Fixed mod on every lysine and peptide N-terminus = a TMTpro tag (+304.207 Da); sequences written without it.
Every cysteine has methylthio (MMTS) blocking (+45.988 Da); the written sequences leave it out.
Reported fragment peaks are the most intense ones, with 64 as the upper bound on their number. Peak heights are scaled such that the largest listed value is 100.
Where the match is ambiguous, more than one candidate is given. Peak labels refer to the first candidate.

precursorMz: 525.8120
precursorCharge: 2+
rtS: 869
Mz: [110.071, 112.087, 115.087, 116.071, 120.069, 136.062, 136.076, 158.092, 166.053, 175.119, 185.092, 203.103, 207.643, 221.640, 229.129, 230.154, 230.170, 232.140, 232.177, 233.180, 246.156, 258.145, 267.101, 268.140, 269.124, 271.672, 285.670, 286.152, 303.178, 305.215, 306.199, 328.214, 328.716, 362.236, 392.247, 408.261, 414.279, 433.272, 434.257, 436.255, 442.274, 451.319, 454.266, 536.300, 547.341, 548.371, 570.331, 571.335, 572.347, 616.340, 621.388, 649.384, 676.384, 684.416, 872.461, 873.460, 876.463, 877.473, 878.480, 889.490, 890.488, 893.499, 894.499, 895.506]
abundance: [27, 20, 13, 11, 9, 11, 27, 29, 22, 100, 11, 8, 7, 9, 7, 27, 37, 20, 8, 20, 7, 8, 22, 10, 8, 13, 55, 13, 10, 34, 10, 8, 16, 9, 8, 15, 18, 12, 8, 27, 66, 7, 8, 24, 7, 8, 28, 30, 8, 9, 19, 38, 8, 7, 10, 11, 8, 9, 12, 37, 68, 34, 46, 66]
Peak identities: 175.12 y1 | 303.18 y2 | 572.35 y5 | 392.25 b1 | 536.30 b3 | 649.38 b4 | 158.09 y1-NH3 | 286.15 y2-NH3 | 621.39 a4 | 112.09 imm R-NH3 | 305.22 tag ion
Sequence: SSGLVQR [98%]
Chemical formula: C38[13C]7H80N12[15N]2O14 | Explained intensity: 23% | Bonds covered: 6 of 6 | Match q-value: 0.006 | Protein's organism: Homo sapiens | Neutral mass: 1049.609 Da | Residues the ladder does not order: none

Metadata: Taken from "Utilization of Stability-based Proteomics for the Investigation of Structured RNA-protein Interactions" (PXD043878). Taxon: Homo sapiens. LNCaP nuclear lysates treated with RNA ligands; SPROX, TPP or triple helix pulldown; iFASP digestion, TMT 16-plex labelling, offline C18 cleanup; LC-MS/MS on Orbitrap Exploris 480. Sample details: strain: LNCaP; material: nuclear lysate. Proteolysis: trypsin. The instrument in this experiment was Orbitrap Exploris 480; ions were fragmented by HCD.